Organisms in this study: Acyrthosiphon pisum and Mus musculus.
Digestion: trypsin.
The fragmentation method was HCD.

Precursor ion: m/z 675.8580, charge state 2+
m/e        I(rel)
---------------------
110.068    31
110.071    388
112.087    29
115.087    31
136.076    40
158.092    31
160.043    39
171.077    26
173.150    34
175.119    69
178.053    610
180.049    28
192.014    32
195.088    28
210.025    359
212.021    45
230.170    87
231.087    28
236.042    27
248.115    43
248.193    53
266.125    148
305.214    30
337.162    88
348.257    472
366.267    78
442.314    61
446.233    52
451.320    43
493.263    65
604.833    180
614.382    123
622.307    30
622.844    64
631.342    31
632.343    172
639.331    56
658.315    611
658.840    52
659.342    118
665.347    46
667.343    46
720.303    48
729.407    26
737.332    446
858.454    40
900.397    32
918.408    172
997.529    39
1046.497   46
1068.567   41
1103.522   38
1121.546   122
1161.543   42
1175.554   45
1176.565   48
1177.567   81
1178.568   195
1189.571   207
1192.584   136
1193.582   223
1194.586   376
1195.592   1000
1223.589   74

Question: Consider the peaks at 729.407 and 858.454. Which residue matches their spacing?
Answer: Observed difference: 129.047. Matching residue: glutamate (E). Residue mass: 129.043.

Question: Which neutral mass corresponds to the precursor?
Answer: 1349.701 Da [(m/z − 1.00728) × 2].

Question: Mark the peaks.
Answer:
- y1 +K[+304.2071], 451.320
- y2 +Y, 614.382
- y3 +D, 729.407
- y4 +E, 858.454
- b3 +GAH, 266.125
- b4 +A, 337.162
- b5 +R, 493.263
- b6 +E, 622.307
- b7 +D, 737.332
- b8 +Y, 900.397
- y5-NH3, 997.529
- y6-NH3, 1068.567
- b3-H2O, 248.115
- b7-NH3, 720.303
- prec-NH3 2+, 667.343
- immonium H, 110.071
- immonium R-NH3, 112.087
- immonium Y, 136.076
- cleaved tag, 305.214

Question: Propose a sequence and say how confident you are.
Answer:
1. GAHAREDYK[+304.2071], 99%

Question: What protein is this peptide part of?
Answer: Succinate dehydrogenase [ubiquinone] flavoprotein subunit, mitochondrial (Sdha, Q8K2B3, Mus musculus), residues 590 to 598.

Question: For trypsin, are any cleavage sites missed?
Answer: Count: 1. Location: after R5.

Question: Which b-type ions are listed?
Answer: b3, b4, b5, b6, b7 and b8.